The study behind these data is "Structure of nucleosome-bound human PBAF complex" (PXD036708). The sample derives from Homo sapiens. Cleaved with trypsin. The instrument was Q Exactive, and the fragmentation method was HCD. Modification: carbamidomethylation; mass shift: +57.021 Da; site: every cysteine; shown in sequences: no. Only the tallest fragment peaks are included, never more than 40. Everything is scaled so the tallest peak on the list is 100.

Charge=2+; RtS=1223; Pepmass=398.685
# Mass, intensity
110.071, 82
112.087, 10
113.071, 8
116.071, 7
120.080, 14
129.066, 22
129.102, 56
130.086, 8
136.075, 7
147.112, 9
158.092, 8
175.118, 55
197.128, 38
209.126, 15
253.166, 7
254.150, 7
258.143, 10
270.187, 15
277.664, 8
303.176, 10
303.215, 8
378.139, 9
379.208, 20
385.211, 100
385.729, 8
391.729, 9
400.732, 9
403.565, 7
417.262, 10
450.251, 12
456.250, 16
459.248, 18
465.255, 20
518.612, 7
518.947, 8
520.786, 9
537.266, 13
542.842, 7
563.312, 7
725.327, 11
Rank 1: AGMFDQK 80%
Neutral mass: 795.355 Da
Marked peaks: 147.112 -> y1; 537.266 -> y4; 725.327 -> y6; 129.066 -> b2; 129.102 -> y1-H2O; 130.086 -> y1-NH3; 258.143 -> y2-NH3; 120.080 -> imm F